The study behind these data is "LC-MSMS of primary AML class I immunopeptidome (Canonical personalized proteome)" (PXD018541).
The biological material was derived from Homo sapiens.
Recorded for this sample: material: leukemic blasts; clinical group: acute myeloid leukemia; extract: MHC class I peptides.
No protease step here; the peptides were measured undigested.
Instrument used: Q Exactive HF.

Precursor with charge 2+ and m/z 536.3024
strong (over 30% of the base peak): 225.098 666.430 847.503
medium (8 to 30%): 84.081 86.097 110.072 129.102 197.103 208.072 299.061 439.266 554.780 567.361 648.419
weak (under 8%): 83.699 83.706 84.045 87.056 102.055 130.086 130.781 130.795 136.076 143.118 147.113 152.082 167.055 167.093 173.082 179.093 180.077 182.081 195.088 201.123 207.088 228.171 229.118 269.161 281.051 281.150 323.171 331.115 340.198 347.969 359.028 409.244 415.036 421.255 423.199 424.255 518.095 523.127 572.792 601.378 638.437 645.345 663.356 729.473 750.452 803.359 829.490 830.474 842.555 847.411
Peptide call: SHPNKVKVY
Confidence: almost certain, 99%
Could also be: none
Modified residues: none | Elemental formula: C49H78N14O13 | Calculated monoisotopic mass: 1070.5873 Da | Share of listed intensity explained: 58% | Cleavages seen: 5 of 8 | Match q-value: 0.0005 | Protein: Filamin-A (FLNA, P21333) | Position in protein: 767-775 | Neutral mass: 1070.590 Da
Assigned peaks: y1 at 182.081; y2 at 281.150; y3 at 409.244; y6 at 750.452; y7 at 847.503; y7(2+) at 424.255; b2 at 225.098; b6 at 663.356; y7-NH3 at 830.474; b2-H2O at 207.088; b6-H2O at 645.345; a2 at 197.103; KV internal at 228.171; PNK internal at 340.198; PNKV internal at 439.266; PNKVK internal at 567.361; PNKVKV internal at 666.430; imm K-NH3 at 84.081; imm N at 87.056; imm H at 110.072; imm Y at 136.076